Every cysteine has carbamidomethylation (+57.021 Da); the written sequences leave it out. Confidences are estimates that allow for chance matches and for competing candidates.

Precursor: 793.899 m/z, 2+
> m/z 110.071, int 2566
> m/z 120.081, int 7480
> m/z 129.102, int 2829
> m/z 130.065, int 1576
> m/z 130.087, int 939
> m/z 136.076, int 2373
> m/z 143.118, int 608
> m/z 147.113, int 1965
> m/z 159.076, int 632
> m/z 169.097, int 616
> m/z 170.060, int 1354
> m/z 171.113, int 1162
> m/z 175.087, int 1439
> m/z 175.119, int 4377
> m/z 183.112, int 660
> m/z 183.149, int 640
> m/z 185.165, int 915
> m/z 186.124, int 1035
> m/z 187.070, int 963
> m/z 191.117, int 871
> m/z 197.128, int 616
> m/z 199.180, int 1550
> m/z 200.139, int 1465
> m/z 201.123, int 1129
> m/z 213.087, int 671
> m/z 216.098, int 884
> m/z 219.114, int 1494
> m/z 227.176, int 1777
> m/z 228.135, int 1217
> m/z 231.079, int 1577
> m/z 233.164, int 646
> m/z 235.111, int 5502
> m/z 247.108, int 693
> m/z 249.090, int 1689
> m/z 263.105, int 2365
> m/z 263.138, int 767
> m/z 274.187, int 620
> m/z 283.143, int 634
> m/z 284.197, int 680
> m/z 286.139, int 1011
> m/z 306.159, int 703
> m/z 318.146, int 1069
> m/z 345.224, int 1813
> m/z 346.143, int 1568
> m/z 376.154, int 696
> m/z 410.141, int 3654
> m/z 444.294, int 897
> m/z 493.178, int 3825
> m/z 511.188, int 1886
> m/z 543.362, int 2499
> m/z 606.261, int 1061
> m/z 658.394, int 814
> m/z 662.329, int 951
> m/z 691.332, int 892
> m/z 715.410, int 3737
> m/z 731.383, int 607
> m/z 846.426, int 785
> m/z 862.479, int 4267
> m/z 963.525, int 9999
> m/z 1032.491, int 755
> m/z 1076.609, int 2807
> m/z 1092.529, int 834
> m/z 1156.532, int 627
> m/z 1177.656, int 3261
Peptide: M(diox)VM(ox)TLTFGDVVAVR (fairly confident)
Calculated monoisotopic mass: 1585.7844 Da
Bond coverage: 12 of 13
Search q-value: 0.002
Protein match: Fatty acid binding protein 7 (FABP7, H0ZNK7)
Protein positions: 114-127
Measured neutral mass: 1585.783 Da
Order not shown by the fragments: M1-V2
Interpreted peaks: y1 +R = 175.12 | y2 +V = 274.19 | y3 +A = 345.22 | y4 +V = 444.29 | y5 +V = 543.36 | y6 +D = 658.39 | y7 +G = 715.41 | y8 +F = 862.48 | y9 +T = 963.53 | y10 +L = 1076.61 | y11 +T = 1177.66 | b2 +M(diox)V = 263.11 | b3 +M(ox) = 410.14 | b4 +T = 511.19 | b3-CH4SO = 346.14 | b4-H2O = 493.18 | b5-H2O = 606.26 | a2 = 235.11 | int. VA-CO = 143.12 | int. VA = 171.11 | int. M(ox)T-H2O = 231.08 | int. M(ox)T = 249.09 | imm. F = 120.08

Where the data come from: Sample origin: Taeniopygia guttata. Gonads dounced in RIPA buffer, 150 µg protein run on NuPAGE gel, 4 molecular-weight fractions per sample, in-gel trypsin digestion, StageTip desalting; EASY-nLC 1200 C18 215-min gradient, Q Exactive HF Top20 DDA, MaxQuant LFQ. Conditions of this sample: run type: fraction series; extract: RIPA buffer protein extract, SDS-PAGE in-gel tryptic digest. Proteolytic enzyme: trypsin. Fragmentation used: HCD.